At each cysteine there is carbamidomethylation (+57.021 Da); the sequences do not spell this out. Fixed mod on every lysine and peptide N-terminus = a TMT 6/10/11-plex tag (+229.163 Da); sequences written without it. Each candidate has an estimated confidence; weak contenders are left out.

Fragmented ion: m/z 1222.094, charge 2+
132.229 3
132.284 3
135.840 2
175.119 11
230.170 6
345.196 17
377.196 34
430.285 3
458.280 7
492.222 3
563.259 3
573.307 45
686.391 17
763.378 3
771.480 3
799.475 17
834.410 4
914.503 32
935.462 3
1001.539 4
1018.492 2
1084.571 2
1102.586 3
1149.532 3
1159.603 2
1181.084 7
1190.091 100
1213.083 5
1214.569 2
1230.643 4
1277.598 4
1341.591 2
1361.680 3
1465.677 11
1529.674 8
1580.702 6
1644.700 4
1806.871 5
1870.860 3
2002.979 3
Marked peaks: {"175.119": "y(1)", "377.196": "y(3)", "492.222": "y(4)", "563.259": "y(5)", "763.378": "y(7)", "834.410": "y(8)", "935.462": "y(9)", "1341.591": "y(13)", "1529.674": "y(15)", "1644.700": "y(16)", "1870.860": "y(18)", "345.196": "b(1)", "458.280": "b(2)", "573.307": "b(3)", "686.391": "b(4)", "799.475": "b(5)", "914.503": "b(6)", "1001.539": "b(7)", "1102.586": "b(8)", "1159.603": "b(9)", "1230.643": "b(10)", "1361.680": "b(11)", "1018.492": "y(10)-CH4SO", "1149.532": "y(11)-CH4SO", "1277.598": "y(13)-CH4SO", "1465.677": "y(15)-CH4SO", "1580.702": "y(16)-CH4SO", "1806.871": "y(18)-CH4SO", "1084.571": "b(8)-H2O", "2002.979": "b(18)-CH4SO", "430.285": "a(2)", "771.480": "a(5)", "1190.091": "precursor-CH4SO^2", "1213.083": "precursor-H2O^2", "230.170": "cleaved tag"}
Putative peptide: DLDLIDSTGAMM[Oxidation]TASLADAMR (prob. 90%); or DLDLIDSTGAM[Oxidation]MTASLADAMR (prob. 5%)
Localization is not certain.
Chemical formula: C97[13C]4H172N25[15N]O37S3
Explained intensity: 96%
Bonds covered: 18 of 20
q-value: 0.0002
Species: Oceanidesulfovibrio marinus
Neutral mass: 2442.173 Da

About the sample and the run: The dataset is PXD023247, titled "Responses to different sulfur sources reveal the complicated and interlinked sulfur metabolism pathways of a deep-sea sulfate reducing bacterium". The sample derives from Oceanidesulfovibrio marinus. Sample details: run type: fraction series; strain: CS1; material: cells. Digestion: trypsin. Recorded with HCD fragmentation (instrument: Q Exactive Plus).